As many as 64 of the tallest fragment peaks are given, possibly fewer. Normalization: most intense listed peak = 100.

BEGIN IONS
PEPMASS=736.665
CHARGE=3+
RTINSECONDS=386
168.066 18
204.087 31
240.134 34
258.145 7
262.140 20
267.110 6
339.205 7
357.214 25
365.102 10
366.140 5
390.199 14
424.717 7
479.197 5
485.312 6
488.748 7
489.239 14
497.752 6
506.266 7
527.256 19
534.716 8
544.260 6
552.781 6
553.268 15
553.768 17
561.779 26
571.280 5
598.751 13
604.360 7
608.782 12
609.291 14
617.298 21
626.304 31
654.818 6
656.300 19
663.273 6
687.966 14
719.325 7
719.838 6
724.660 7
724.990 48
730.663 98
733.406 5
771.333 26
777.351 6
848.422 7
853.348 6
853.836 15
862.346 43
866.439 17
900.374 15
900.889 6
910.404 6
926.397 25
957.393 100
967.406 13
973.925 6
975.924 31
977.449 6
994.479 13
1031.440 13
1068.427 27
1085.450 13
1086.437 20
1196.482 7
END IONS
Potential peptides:
1. EKVKHEDQQQ(+0.98)GEDEHQDK (prob. 0.80)
2. EKVKHEDQQ(+0.98)QGEDEHQDK (prob. 0.15)
From protein: Beta-casein (CSN2, P05814)
Protein's organism: Homo sapiens
Neutral mass: 2206.973 Da
Annotated peaks, taking the likeliest candidate: 262.14: y2; 390.20: y3; 527.26: y4; 656.30: y5; 771.33: y6; 900.37: y7; 957.39: y8; 479.20: y8 2+; 1086.44: y9; 862.35: y14 2+; 926.40: y15 2+; 975.92: y16 2+; 258.15: b2; 357.21: b3; 485.31: b4; 866.44: b7; 497.75: b8 2+; 561.78: b9 2+; 626.30: b10 2+; 654.82: b11 2+; 719.33: b12 2+; 973.93: b16 2+; 1031.44: b17 2+; 1068.43: y9-H2O; 534.72: y9-H2O 2+; 1196.48: y10-H2O; 598.75: y10-H2O 2+; 663.27: y11-NH3 2+; 853.35: y14-H2O 2+; 853.84: y14-NH3 2+; 967.41: y16-NH3 2+; 240.13: b2-H2O; 339.21: b3-H2O; 604.36: b5-H2O; 733.41: b6-H2O; 848.42: b7-H2O; 424.72: b7-H2O 2+; 488.75: b8-H2O 2+; 489.24: b8-NH3 2+; 552.78: b9-H2O 2+; 553.27: b9-NH3 2+; 617.30: b10-H2O 2+; 900.89: b15-H2O 2+; 730.66: prec-H2O 3+; 267.11: internal HE; 553.77: b9-NH3 2+ isotope

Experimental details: Species: Homo sapiens. The study asks whether peptides from dietary cow's milk proteins pass into human breast milk. Breast milk from mothers drinking a cup of bovine milk daily was compared, in blinded assays, with milk from mothers on a strict dairy-free diet, using LC-MS/MS peptide identification alongside Western blot and ELISA. The data were collected using HCD fragmentation.